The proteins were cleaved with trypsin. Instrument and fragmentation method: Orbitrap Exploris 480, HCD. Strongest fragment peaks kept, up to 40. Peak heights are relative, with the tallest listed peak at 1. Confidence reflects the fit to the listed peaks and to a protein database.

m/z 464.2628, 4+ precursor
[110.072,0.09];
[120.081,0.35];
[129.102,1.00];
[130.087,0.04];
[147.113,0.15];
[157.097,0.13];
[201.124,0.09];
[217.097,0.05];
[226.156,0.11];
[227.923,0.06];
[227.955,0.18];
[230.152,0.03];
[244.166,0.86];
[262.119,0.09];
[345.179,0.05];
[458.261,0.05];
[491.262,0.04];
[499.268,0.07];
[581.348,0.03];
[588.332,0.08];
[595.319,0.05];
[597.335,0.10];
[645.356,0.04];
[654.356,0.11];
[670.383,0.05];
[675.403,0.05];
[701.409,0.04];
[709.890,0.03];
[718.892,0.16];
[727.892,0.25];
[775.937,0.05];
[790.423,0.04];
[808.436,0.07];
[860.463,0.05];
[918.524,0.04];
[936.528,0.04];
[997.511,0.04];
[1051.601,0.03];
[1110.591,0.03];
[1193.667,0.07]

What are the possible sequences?
GVFNSGLKGGVHLTKDPK
Match confidence: very high, 99%
Other possibilities: none

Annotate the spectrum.
129.102 = a2, 244.166 = y2, 120.081 = imm F, 147.113 = y1, 157.097 = b2, 226.156 = y2-H2O, 110.072 = imm H, 262.119 = FN internal, 588.332 = y5, 860.463 = b9, 458.261 = LTKD internal, 775.937 = y15++, 675.403 = y13++, 345.179 = TKD internal, 130.087 = y1-NH3, 701.409 = y6, 1051.601 = y10, 581.348 = y11-H2O++, 230.152 = TK internal

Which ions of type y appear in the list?
y1, y2, y5, y6, y10, y13 and y15.

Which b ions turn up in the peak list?
b2 and b9.